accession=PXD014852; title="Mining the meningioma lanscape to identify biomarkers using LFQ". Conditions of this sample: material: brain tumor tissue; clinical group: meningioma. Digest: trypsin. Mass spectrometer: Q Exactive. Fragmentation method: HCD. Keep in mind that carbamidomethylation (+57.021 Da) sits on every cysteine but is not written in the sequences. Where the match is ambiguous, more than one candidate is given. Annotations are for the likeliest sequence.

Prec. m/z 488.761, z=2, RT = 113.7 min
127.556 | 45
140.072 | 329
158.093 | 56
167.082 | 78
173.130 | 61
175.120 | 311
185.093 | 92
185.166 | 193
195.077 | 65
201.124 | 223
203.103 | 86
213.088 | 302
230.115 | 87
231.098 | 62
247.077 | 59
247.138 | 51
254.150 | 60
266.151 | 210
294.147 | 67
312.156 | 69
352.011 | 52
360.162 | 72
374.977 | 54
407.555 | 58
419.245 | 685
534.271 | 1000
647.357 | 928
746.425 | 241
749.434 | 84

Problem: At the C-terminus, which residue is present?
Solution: Arginine, i.e. R.

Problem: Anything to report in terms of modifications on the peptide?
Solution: Nope.

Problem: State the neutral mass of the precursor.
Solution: Take the m/z, subtract 1.00728, multiply what remains by 2, and you get 975.507 Da.

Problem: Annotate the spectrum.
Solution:
  175.120 y1 +R
  419.245 y3 +ML
  534.271 y4 +D
  647.357 y5 +L
  746.425 y6 +V
  231.098 b2 +ET
  158.093 y1-NH3
  213.088 b2-H2O
  312.156 b3-H2O
  203.103 a2
  173.130 TV-CO internal
  201.124 TV internal
  247.077 DM internal
  360.162 LDM internal

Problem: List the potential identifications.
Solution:
* ETVLDMLR, confident